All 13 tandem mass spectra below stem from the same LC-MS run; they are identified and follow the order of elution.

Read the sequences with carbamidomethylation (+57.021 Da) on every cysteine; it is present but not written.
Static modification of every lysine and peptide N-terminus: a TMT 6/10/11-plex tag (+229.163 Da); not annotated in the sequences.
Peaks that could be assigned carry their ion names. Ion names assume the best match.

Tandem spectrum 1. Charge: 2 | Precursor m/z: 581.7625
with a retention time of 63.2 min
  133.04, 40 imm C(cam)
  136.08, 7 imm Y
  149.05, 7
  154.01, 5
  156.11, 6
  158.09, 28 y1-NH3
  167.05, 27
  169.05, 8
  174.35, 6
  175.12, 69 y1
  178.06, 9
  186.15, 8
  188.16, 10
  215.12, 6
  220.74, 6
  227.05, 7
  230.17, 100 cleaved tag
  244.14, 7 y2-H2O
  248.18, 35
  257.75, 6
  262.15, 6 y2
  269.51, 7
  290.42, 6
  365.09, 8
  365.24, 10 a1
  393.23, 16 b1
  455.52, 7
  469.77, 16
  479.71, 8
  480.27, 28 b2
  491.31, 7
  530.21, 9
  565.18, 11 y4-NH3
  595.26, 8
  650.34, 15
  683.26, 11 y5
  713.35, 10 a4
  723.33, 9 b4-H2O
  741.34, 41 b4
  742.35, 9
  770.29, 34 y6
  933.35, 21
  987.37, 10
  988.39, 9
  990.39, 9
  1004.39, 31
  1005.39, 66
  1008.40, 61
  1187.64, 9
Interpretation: YSTCCSR
Confidence in the match: 0.98
Close rivals: -
Modified residues: only the fixed ones
Chemical formula: C43[13C]4H76N13[15N]O16S2
Precursor error: -0.4 ppm
From protein: Pogo transposable element with ZNF domain (POGZ, Q7Z3K3)

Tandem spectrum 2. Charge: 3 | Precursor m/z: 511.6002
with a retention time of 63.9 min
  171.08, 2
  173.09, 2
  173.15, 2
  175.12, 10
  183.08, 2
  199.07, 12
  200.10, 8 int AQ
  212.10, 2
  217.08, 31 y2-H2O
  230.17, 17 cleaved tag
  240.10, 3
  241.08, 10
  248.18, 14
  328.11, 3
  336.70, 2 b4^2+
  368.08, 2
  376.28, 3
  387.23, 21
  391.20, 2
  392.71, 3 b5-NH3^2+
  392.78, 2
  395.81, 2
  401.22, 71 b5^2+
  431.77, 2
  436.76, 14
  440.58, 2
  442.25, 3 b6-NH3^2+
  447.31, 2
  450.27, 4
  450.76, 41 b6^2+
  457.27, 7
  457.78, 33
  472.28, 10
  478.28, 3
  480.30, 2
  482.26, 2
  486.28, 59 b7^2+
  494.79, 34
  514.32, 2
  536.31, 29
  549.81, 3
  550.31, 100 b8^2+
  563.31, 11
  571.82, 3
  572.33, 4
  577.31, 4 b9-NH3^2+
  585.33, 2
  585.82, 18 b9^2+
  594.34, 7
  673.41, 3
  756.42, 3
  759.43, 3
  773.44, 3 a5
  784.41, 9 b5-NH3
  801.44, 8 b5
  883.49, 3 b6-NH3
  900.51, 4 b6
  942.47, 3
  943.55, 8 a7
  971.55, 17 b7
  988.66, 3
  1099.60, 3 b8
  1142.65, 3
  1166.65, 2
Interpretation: RTGQEVAQAQES
Confidence in the match: 0.98
Close rivals: -
Modified residues: only the fixed ones
Chemical formula: C59[13C]4H106N19[15N]O24
Precursor error: -0.4 ppm
From protein: Protein FAM107B (FAM107B, Q9H098)

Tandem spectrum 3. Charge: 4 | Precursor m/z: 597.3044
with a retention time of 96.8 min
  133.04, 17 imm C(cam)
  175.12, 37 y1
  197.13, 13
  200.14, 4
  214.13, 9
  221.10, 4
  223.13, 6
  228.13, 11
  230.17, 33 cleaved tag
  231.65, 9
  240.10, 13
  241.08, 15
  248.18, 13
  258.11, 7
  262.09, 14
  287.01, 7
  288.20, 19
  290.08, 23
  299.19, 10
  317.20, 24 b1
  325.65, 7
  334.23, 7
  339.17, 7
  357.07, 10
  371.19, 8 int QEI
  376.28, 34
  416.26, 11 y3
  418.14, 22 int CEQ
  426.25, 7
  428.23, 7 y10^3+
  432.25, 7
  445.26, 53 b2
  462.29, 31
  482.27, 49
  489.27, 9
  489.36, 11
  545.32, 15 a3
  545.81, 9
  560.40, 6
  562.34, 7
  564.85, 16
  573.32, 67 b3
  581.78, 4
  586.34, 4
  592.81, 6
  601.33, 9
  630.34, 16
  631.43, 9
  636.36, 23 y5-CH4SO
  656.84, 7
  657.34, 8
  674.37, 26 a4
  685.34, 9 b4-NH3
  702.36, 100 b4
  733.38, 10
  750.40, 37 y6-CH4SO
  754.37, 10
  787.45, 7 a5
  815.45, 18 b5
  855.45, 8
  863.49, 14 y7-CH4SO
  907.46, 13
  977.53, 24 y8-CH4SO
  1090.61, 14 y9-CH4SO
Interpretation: SQQEICEQLNINHM(+15.99)IQR
Confidence in the match: 0.90
Close rivals: -
Modified residues: oxidation on M14
Chemical formula: C95[13C]4H165N30[15N]O33S2
Precursor error: +6.4 ppm
From protein: Ubiquitin conjugation factor E4 A (UBE4A, Q14139)

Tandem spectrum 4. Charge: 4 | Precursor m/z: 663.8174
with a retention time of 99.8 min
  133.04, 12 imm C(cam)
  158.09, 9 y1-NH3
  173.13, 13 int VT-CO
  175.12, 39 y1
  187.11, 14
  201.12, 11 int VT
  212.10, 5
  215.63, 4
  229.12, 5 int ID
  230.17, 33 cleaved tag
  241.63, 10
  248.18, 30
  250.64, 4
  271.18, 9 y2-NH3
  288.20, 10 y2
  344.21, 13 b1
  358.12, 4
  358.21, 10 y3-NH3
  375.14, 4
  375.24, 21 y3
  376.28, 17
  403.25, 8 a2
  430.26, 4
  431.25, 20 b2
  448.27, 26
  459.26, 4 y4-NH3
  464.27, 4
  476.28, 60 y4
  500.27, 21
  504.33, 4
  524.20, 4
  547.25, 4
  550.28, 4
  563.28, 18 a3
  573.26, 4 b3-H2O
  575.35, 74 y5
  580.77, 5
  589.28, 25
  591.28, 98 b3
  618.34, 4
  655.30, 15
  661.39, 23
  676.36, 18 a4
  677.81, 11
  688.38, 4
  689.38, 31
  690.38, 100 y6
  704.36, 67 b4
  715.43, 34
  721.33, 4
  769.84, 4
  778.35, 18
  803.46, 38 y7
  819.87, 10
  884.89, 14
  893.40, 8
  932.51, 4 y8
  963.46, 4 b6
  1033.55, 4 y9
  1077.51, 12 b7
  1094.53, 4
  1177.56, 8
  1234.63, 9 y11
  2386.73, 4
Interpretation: NSCIVCNM(+15.99)GHSNTEIDVTSLR
Confidence in the match: 0.99
Close rivals: -
Modified residues: oxidation on M8
Chemical formula: C103[13C]4H179N32[15N]O39S3
Precursor error: +3.8 ppm
From protein: S-adenosylhomocysteine hydrolase-like protein 1 (AHCYL1, O43865)

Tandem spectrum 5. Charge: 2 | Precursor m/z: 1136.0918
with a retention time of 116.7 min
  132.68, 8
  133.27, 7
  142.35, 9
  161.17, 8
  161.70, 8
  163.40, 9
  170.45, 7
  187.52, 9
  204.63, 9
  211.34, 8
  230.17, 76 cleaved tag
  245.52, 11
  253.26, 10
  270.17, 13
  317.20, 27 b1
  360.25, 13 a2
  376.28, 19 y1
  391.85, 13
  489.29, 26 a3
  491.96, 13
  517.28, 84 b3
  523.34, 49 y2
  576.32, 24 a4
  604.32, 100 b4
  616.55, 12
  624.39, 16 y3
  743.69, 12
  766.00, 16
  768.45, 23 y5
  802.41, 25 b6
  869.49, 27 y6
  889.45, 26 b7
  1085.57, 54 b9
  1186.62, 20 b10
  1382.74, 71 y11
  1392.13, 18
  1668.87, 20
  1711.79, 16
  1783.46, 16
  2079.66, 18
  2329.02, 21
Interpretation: SAESPTSPVTSETGSTFK
Confidence in the match: 0.99
Close rivals: -
Modified residues: only the fixed ones
Chemical formula: C92[13C]8H161N21[15N]2O36
Precursor error: +0.3 ppm
From protein: A-kinase anchor protein 12 (AKAP12, Q02952)

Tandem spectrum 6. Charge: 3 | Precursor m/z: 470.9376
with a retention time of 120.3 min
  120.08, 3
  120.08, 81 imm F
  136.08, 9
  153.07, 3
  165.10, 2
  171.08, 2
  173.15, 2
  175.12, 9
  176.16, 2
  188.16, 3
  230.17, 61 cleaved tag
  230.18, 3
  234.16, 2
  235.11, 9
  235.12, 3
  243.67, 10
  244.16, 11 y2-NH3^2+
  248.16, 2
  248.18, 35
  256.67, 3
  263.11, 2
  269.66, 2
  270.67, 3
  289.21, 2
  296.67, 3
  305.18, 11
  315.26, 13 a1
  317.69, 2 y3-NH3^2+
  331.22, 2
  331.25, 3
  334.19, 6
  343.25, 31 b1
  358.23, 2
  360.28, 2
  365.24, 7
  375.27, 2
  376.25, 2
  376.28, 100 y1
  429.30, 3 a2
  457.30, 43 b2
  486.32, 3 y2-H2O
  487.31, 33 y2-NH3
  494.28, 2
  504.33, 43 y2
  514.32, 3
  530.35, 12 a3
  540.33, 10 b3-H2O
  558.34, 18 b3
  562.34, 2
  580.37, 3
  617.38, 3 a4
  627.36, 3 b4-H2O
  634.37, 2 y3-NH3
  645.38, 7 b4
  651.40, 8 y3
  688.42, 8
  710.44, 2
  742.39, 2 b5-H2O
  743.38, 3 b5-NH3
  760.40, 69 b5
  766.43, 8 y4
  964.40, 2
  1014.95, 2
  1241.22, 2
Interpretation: LNTSDFQK
Confidence in the match: 0.99
Close rivals: -
Modified residues: only the fixed ones
Chemical formula: C57[13C]8H105N13[15N]2O19
Precursor error: -0.7 ppm
From protein: Proline-rich AKT1 substrate 1 (AKT1S1, Q96B36)

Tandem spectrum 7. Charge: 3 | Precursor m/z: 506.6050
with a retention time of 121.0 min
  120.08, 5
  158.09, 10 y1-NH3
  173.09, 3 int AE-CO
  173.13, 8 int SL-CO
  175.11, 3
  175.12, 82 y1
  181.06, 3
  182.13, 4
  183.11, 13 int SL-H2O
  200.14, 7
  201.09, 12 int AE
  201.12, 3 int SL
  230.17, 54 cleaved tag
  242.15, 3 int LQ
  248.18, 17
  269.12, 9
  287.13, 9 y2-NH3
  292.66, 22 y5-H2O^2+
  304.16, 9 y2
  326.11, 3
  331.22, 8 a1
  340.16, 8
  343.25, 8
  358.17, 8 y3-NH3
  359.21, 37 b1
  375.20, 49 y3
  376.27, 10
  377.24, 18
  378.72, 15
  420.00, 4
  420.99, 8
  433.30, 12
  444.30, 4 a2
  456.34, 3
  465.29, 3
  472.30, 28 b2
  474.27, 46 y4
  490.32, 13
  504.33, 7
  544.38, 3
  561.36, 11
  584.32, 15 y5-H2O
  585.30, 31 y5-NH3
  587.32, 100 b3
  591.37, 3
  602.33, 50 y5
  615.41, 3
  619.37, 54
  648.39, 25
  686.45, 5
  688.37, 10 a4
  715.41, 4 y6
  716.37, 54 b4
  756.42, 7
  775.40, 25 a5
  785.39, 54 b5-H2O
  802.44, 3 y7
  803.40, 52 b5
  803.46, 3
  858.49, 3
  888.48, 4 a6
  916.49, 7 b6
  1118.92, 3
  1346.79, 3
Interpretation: ELDESLQVAER
Confidence in the match: 0.99
Close rivals: -
Modified residues: only the fixed ones
Chemical formula: C61[13C]4H109N16[15N]O24
Precursor error: -0.3 ppm
From protein: Clusterin (CLU, P10909)

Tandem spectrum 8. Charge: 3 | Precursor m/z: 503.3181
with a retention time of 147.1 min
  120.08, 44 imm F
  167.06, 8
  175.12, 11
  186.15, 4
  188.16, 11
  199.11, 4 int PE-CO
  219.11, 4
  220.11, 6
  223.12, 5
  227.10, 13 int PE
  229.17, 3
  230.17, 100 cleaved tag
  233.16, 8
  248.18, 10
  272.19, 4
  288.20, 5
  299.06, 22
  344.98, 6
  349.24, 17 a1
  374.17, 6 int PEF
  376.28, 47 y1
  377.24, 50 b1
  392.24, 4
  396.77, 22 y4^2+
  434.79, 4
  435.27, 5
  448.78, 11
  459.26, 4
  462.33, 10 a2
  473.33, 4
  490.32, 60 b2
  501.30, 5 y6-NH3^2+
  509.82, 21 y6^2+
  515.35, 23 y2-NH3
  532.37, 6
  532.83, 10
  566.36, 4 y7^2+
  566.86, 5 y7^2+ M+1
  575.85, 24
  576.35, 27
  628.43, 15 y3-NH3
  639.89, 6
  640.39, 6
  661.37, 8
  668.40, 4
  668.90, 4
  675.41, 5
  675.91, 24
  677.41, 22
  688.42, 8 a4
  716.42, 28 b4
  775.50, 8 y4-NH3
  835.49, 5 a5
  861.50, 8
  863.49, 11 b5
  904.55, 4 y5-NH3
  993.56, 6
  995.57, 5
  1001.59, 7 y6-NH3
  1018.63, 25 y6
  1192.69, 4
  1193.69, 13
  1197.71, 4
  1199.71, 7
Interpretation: FIPEFIRK
Confidence in the match: 0.99
Close rivals: -
Modified residues: only the fixed ones
Chemical formula: C68[13C]8H120N14[15N]2O15
Precursor error: -0.2 ppm
From protein: Dolichol-phosphate mannosyltransferase subunit 1 (DPM1, O60762)

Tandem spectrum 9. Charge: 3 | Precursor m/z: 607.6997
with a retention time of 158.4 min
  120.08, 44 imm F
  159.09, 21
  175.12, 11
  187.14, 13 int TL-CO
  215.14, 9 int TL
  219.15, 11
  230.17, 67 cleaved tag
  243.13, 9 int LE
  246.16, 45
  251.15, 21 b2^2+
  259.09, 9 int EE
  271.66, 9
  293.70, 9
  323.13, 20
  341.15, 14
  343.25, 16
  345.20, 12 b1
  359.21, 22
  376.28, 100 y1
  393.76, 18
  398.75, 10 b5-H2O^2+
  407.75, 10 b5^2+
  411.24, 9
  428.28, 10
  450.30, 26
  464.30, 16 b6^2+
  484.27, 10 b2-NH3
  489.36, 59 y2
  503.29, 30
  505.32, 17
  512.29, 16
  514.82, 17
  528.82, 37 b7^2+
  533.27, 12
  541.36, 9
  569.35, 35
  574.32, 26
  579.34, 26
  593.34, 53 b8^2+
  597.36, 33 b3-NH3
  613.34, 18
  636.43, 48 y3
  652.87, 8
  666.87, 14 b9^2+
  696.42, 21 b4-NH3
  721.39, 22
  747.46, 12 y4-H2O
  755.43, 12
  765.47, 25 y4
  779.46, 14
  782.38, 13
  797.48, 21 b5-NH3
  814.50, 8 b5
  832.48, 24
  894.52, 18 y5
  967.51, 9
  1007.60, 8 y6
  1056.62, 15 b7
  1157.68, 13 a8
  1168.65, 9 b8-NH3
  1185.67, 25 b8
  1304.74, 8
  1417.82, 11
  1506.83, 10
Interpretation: DRLVTLEEFLK
Confidence in the match: 0.99
Close rivals: -
Modified residues: only the fixed ones
Chemical formula: C78[13C]8H143N17[15N]2O23
Precursor error: -2.2 ppm
From protein: Nucleobindin-2 (NUCB2, P80303)

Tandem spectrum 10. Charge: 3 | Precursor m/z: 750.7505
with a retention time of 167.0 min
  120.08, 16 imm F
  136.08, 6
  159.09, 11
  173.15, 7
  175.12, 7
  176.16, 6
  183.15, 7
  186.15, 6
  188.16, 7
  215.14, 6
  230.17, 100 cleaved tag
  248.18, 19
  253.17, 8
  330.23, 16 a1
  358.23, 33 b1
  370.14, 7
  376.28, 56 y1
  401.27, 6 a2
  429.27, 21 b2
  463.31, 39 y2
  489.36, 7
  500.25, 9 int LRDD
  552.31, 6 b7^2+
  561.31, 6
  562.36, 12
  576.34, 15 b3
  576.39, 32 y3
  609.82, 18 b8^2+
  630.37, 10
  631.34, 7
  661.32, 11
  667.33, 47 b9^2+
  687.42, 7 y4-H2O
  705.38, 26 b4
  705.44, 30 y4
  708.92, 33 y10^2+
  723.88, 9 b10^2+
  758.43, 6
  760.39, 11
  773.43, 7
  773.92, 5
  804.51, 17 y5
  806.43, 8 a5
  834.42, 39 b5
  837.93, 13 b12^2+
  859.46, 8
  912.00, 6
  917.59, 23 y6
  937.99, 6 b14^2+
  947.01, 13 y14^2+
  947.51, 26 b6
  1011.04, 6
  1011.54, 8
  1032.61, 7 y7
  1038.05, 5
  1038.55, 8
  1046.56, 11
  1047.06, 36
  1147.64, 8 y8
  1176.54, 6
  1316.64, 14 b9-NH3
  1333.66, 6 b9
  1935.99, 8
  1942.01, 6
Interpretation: QAFEELRDDLVELSK
Confidence in the match: 0.99
Close rivals: -
Modified residues: only the fixed ones
Chemical formula: C94[13C]8H166N22[15N]2O32
Precursor error: -0.5 ppm
From protein: Pumilio homolog 3 (PUM3, Q15397)

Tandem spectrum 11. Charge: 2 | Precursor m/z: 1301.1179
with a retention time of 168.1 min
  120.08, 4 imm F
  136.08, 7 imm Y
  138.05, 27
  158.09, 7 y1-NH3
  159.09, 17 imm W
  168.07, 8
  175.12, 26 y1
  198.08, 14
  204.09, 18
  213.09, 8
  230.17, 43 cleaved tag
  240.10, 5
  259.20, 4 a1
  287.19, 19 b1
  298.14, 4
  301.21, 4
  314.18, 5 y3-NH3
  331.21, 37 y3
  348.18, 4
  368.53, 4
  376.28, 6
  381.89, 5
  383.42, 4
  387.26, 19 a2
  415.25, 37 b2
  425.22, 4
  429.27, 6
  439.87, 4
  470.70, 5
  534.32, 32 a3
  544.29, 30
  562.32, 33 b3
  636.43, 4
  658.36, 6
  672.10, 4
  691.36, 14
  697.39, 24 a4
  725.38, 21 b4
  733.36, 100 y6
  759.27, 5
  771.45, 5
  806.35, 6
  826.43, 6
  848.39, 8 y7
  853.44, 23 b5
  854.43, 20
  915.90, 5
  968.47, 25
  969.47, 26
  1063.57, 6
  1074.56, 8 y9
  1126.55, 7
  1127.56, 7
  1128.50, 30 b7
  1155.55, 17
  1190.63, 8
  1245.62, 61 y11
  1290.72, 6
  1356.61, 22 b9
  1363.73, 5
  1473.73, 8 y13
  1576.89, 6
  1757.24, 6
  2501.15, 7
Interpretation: GQFYQCDLDGNLLDSWEGVR
Confidence in the match: 0.99
Close rivals: -
Modified residues: only the fixed ones
Chemical formula: C111[13C]4H170N29[15N]O37S
Precursor error: +1.7 ppm
From protein: WD repeat-containing protein 26 (WDR26, Q9H7D7)
Looks chimeric with: AQDFYNWPDESFDEM(+15.99)DSTLAVQQYIQQNIR (3+, m/z 1299.61): 429.27 b2; 544.29 b3; 658.36 y5; 691.36 b4; 771.45 y6; 854.43 b5; 968.47 b6; 1190.63 y9

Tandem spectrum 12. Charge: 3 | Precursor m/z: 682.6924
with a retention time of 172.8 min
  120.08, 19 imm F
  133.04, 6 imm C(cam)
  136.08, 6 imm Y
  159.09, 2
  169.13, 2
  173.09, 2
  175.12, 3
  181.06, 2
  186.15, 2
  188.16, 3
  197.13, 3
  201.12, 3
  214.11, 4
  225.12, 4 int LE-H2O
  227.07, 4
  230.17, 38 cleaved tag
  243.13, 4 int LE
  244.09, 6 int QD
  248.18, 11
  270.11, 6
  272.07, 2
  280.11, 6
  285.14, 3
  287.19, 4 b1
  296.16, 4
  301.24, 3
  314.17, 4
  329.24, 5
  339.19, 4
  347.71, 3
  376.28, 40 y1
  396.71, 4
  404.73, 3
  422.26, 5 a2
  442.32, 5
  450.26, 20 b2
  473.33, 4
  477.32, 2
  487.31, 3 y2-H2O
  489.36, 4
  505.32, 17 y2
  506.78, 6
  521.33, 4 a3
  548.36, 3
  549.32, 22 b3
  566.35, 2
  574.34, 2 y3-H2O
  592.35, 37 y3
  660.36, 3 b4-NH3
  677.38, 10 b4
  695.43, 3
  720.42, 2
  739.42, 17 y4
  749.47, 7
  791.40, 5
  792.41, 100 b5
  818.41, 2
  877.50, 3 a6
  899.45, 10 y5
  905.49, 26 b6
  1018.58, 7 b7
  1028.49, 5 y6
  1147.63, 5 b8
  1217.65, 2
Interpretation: GYVQDLLECFSEK
Confidence in the match: 0.99
Close rivals: -
Modified residues: only the fixed ones
Chemical formula: C86[13C]8H146N18[15N]2O28S
Precursor error: +0.4 ppm
From protein: PAX3- and PAX7-binding protein 1 (PAXBP1, Q9Y5B6)

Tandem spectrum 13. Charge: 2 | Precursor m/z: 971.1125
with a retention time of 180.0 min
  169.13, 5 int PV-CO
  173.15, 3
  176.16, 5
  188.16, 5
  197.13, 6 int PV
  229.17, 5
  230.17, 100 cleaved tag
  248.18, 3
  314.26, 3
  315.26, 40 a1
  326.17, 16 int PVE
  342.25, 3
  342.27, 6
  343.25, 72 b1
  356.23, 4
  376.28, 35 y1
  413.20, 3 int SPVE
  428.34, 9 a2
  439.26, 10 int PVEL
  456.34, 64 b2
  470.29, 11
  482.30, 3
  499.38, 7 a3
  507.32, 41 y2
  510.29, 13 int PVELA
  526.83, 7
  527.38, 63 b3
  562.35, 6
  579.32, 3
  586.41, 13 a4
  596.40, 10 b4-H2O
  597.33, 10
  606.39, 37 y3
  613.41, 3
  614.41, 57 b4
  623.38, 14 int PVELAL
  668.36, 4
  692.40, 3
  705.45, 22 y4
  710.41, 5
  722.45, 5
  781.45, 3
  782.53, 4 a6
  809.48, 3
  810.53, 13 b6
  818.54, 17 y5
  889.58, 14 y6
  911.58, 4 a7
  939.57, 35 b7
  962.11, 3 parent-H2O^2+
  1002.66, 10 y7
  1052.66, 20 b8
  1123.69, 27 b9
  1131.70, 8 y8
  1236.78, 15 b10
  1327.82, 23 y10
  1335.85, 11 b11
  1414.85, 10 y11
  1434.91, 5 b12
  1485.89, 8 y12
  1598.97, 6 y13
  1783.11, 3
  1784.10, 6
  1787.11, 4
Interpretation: ILASPVELALVVMK
Confidence in the match: 0.99
Close rivals: -
Modified residues: only the fixed ones
Chemical formula: C85[13C]8H163N17[15N]2O22S
Precursor error: -2.3 ppm
From protein: UDP-glucose:glycoprotein glucosyltransferase 1 (UGGT1, Q9NYU2)

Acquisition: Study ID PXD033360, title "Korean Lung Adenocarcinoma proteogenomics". The biological source of the sample is Homo sapiens. Sample details: material: lung tissue; clinical group: never-smoker lung adenocarcinoma without EGFR or ALK alteration; extract: tryptic peptides, high-pH reversed-phase fraction, global proteome; fraction: 6. The protease here was trypsin. The measurements used Q Exactive as the mass spectrometer and HCD for fragmentation.